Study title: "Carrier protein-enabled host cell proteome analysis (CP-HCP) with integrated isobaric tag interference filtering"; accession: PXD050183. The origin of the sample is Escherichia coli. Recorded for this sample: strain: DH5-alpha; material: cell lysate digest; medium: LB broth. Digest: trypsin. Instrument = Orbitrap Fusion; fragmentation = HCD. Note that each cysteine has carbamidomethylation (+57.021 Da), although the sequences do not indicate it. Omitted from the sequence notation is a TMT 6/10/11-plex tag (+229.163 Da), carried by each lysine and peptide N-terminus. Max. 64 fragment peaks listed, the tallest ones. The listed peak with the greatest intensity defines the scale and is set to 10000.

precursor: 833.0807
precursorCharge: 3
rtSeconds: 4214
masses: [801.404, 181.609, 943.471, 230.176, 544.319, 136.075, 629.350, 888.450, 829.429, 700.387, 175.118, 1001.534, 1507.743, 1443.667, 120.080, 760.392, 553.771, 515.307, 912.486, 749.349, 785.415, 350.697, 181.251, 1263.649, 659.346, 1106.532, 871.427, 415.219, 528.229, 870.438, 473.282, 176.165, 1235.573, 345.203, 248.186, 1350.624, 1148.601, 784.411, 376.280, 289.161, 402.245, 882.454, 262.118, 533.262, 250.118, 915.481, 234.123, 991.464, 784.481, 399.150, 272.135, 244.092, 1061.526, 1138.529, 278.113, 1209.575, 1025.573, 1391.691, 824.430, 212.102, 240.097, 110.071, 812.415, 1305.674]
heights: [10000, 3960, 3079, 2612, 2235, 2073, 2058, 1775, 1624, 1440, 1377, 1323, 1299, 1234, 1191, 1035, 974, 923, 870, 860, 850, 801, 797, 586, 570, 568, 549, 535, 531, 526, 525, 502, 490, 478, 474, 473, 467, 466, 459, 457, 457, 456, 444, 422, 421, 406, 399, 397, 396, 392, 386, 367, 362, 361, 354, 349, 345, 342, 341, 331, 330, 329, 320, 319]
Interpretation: S[Formyl]GLNAENYENFIQTDAAINR
Estimated confidence: highly likely
Elemental formula: C104[13C]4H166N29[15N]O38
Precursor error: +4.8 ppm
Bonds covered: 17 of 19
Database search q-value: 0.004
Protein match: Periplasmic serine endoprotease DegP (degP, P0C0V1)
Residues the ladder does not order: S1-L3
Ions assigned:
| m/z | ion |
|---|---|
| 120.08 | imm(F) |
| 136.08 | imm(Y) |
| 175.12 | y1 |
| 234.12 | int(NF-CO) |
| 244.09 | int(EN) |
| 250.12 | int(NY-CO) |
| 262.12 | int(NF) |
| 272.14 | y2-NH3 |
| 278.11 | int(NY) |
| 289.16 | y2 |
| 402.25 | y3 |
| 473.28 | y4 |
| 515.31 | b3 |
| 544.32 | y5 |
| 629.35 | b4 |
| 659.35 | y6 |
| 700.39 | b5 |
| 760.39 | y7 |
| 829.43 | b6 |
| 870.44 | y8-H2O |
| 871.43 | y8-NH3 |
| 888.45 | y8 |
| 943.47 | b7 |
| 1001.53 | y9 |
| 1106.53 | b8 |
| 1148.60 | y10 |
| 1235.57 | b9 |
| 1391.69 | y12 |